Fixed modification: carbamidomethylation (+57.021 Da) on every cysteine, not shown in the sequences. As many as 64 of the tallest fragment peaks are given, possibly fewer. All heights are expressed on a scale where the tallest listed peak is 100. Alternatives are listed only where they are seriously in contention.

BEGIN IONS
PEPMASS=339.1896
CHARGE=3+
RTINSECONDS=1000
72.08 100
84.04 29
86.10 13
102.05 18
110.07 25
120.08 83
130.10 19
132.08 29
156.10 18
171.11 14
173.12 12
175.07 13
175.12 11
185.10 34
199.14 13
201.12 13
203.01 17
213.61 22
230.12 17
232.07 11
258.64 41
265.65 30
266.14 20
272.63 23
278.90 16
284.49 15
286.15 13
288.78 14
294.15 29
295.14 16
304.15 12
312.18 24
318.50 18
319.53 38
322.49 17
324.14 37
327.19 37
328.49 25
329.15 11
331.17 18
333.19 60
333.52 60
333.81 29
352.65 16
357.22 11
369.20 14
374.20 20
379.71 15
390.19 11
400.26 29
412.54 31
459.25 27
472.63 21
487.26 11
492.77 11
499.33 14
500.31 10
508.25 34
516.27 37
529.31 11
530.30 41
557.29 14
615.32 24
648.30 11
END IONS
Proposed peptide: SRLEAFHR
Probability: 0.90
Other candidates: nothing close
Calculated monoisotopic mass: 1014.5359 Da
Matched intensity: 28%
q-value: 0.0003
Precursor neutral mass: 1014.547 Da
Fragment annotation:
175.12 y1 +R
312.18 y2 +H
459.25 y3 +F
230.12 y3++
265.65 y4++ +A
357.22 b3 +SRL
557.29 b5 +EA
295.14 y2-NH3
529.31 a5
333.19 precursor-H2O+++
86.10 immonium L/I
102.05 immonium E
110.07 immonium H
120.08 immonium F
333.52 precursor-H2O+++ M+1

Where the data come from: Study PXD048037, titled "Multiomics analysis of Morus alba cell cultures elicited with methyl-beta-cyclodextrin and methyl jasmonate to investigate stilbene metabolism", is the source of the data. Species of origin: Morus alba. The sample: material: suspension culture cells; extract: total protein, phenol extraction, tryptic digest. Digested with trypsin. Run on 6550 iFunnel Q-TOF LC/MS, fragmented with CID.